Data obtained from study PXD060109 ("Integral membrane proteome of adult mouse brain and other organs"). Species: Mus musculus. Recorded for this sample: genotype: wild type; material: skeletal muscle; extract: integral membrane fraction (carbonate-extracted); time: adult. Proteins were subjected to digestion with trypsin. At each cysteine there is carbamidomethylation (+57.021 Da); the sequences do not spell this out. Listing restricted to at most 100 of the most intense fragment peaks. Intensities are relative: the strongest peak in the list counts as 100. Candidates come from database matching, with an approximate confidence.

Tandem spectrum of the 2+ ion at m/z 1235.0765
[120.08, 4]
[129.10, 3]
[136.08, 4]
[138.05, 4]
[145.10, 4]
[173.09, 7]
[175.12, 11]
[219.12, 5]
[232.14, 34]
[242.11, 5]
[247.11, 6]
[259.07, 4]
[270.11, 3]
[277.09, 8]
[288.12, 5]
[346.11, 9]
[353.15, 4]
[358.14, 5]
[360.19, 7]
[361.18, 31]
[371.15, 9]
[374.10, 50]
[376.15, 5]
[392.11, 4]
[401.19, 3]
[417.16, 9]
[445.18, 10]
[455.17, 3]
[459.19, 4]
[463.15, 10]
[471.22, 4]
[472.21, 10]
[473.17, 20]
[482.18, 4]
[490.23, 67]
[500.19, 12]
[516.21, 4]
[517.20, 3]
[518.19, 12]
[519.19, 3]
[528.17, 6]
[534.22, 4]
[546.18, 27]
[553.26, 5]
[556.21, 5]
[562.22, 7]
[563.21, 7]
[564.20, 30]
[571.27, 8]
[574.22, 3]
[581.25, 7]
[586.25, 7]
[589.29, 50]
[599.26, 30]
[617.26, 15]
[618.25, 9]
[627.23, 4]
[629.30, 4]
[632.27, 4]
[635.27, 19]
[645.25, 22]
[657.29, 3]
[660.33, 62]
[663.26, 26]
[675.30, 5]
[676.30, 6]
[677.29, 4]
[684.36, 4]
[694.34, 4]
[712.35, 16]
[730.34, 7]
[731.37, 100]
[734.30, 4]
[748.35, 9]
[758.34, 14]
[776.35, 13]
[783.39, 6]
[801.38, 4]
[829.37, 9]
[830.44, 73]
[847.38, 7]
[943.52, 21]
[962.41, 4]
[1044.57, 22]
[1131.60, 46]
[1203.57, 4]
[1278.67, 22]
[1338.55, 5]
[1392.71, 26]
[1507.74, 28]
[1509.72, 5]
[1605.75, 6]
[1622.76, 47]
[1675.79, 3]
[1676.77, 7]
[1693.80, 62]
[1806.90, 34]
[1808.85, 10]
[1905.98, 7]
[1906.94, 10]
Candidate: TAS[Formyl]EM[Oxidation]VLADDNFSTIVAAVEEGR
Assignment confidence: 0.80
Other possibilities: [Formyl]-TASEM[Oxidation]VLADDNFSTIVAAVEEGR, probability 0.05
Observed mass: 2468.138 Da
Ion assignments, taking the likeliest candidate: 175.12: y1 +R, 232.14: y2 +G, 361.18: y3 +E, 490.23: y4 +E, 589.29: y5 +V, 660.33: y6 +A, 731.37: y7 +A, 830.44: y8 +V, 943.52: y9 +I, 1044.57: y10 +T, 1131.60: y11 +S, 1278.67: y12 +F, 1392.71: y13 +N, 1507.74: y14 +D, 1622.76: y15 +D, 1693.80: y16 +A, 173.09: b2 +TA, 288.12: b3 +S[Formyl], 417.16: b4 +E, 564.20: b5 +M[Oxidation], 663.26: b6 +V, 776.35: b7 +L, 847.38: b8 +A, 962.41: b9 +D, 1338.55: b12 +DNF, 1675.79: y16-H2O, 1676.77: y16-NH3, 270.11: b3-H2O, 546.18: b5-H2O, 645.25: b6-H2O, 712.35: b7-CH4SO, 758.34: b7-H2O, 783.39: b8-CH4SO, 829.37: b8-H2O, 145.10: a2, 635.27: a6, 748.35: a7, 219.12: int(M[Oxidation]V-CO), 247.11: int(M[Oxidation]V), 259.07: int(EM[Oxidation]-H2O), 277.09: int(EM[Oxidation]), 360.19: int(M[Oxidation]VL), 374.10: int(S[Formyl]EM[Oxidation]-H2O), 392.11: int(S[Formyl]EM[Oxidation]), 463.15: int(AS[Formyl]EM[Oxidation]), 120.08: Imm-F